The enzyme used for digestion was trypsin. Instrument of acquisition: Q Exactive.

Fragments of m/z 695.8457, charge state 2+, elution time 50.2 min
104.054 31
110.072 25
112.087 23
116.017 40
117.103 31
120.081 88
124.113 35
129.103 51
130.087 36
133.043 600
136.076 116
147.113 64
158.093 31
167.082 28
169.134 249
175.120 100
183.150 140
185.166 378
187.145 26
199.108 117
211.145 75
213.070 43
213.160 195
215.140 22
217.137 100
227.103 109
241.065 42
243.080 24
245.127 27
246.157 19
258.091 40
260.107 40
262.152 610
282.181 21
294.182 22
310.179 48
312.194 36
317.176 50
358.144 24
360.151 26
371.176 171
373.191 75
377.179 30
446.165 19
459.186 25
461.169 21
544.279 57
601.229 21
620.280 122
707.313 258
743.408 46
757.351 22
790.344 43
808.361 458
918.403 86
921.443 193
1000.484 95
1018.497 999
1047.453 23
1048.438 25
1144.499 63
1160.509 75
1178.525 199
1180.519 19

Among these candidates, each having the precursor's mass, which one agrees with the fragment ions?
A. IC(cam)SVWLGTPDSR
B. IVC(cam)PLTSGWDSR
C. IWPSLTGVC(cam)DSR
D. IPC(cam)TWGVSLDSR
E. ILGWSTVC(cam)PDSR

Best fit: B
Matched b and y ions stand at 4 for A, 11 for B, 3 for C, 6 for D and 3 for E.

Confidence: 98%
Labelled peaks:
| m/z | ion |
|---|---|
| 112.09 | immonium R-NH3 |
| 133.04 | immonium C(cam) |
| 158.09 | y1-NH3 |
| 175.12 | y1 |
| 183.15 | internal PL-CO |
| 185.17 | a2 |
| 187.15 | internal LT-CO |
| 211.15 | internal PL |
| 213.16 | b2 |
| 215.14 | internal LT |
| 245.13 | y2-NH3 |
| 258.09 | internal C(cam)P |
| 260.11 | internal VC(cam) |
| 262.15 | y2 |
| 294.18 | internal PLT-H2O |
| 312.19 | internal PLT |
| 360.15 | y3-NH3 |
| 371.18 | internal C(cam)PL |
| 373.19 | b3 |
| 377.18 | y3 |
| 446.17 | internal SGWD |
| 620.28 | y5 |
| 707.31 | y6 |
| 790.34 | y7-H2O |
| 808.36 | y7 |
| 921.44 | y8 |
| 1000.48 | y9-H2O |
| 1018.50 | y9 |
| 1160.51 | y10-H2O |
| 1178.53 | y10 |
Further peaks fit a co-eluting peptide: LMPEMQDSFYK, 2+, precursor 694.82. Ions: y1 147.11, y2 310.18, y4 544.28, y7 918.40, y8 1047.45, y9 1144.50